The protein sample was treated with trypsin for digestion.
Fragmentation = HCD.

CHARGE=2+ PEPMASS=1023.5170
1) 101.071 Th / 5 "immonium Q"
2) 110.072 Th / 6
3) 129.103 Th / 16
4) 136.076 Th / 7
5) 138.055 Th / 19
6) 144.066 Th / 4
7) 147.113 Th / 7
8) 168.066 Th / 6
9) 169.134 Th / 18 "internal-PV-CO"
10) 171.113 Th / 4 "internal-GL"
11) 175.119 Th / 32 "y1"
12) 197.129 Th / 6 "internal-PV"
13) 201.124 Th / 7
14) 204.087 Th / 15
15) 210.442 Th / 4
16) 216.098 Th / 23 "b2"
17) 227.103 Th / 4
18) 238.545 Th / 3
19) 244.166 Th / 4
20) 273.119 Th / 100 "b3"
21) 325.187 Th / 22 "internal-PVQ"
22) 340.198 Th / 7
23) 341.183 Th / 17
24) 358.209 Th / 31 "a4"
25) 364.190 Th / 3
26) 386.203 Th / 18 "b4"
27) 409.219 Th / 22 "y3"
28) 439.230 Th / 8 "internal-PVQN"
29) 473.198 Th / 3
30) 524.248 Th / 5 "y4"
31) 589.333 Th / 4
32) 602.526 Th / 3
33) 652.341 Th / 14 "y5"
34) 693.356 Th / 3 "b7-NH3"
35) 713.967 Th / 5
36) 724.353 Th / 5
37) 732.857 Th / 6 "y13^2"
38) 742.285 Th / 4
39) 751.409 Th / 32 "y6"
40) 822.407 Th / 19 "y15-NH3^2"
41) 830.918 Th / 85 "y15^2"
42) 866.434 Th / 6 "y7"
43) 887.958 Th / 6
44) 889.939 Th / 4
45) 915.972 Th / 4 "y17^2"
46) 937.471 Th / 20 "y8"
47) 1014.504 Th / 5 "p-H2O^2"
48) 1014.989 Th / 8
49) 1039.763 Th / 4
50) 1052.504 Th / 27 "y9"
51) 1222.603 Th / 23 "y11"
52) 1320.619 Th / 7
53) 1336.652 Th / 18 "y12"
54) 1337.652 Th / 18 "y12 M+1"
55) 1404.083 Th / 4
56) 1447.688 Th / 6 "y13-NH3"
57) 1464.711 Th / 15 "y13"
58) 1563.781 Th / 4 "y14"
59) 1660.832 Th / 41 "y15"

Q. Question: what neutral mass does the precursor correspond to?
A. 2045.019 Da; that is (m/z − 1.00728) times 2.

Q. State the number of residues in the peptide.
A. The peptide is 19 residues long.

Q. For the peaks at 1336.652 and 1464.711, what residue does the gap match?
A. Subtraction gives 128.059, which matches the residue mass of glutamine (Q) (128.059).

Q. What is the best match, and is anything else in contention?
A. TNGLPVQNGIDADVKDFSR
Match confidence: almost certain

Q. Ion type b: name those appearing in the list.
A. b2, b3 and b4.

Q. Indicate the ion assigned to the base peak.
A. Identity of m/z 273.119: b3 - the first 3 residues (TNG), charge 1+.

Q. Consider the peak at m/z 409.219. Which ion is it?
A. m/z 409.219 is due to y3, that is, the last 3 residues (FSR), charge 1+.